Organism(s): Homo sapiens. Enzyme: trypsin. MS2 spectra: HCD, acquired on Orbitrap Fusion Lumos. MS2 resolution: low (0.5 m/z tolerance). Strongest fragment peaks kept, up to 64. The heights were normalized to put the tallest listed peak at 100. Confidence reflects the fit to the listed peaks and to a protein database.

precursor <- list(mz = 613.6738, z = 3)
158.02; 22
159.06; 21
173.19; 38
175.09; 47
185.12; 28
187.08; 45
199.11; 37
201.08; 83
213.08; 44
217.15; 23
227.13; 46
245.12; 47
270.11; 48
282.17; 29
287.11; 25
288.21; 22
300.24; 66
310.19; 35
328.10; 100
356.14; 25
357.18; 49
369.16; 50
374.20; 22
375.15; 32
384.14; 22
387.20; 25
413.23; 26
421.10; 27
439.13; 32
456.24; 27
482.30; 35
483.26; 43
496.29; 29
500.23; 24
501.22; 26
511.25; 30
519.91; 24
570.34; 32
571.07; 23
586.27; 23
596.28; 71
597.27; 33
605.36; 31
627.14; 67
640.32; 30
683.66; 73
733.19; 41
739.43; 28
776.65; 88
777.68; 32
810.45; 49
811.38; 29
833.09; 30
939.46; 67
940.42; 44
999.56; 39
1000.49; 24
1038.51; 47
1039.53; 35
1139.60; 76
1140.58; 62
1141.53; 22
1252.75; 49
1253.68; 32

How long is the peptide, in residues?
Its length is 17 residues.

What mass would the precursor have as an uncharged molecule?
A neutral mass of 1838.000 Da follows from (m/z − 1.00728) × 3.

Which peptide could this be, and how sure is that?
SSISVILTVEAVEHQVK - probable

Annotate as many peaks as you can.
b2-NH3+ 158.02, b2+ 175.09, b3-H2O+ 270.11, y3-H2O+ 356.14, b4-H2O+ or y3-NH3+ 357.18, y3+ 374.20, b4+ 375.15, b5-H2O+ or y12+++ 456.24, y4+ 511.25, y9++ 519.91, y10++ 570.34, y11++ 627.14, y5+ 640.32, y12++ 683.66, y13++ 733.19, y6+ 739.43, y14++ 776.65, y7+ 810.45, y7+ 13C 811.38, y15++ 833.09, y8+ 939.46, y8+ 13C 940.42, y9+ 1038.51, y9+ 13C 1039.53, y10+ 1139.60, y10+ 13C 1140.58, y11+ 1252.75, y11+ 13C 1253.68

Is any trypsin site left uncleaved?
Count: 0.

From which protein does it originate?
Titin (TTN, Q8WZ42), residues 1539 to 1555.

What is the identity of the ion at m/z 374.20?
The peak at m/z 374.20 comes from y3+, that is, the last 3 residues (QVK), charge 1+.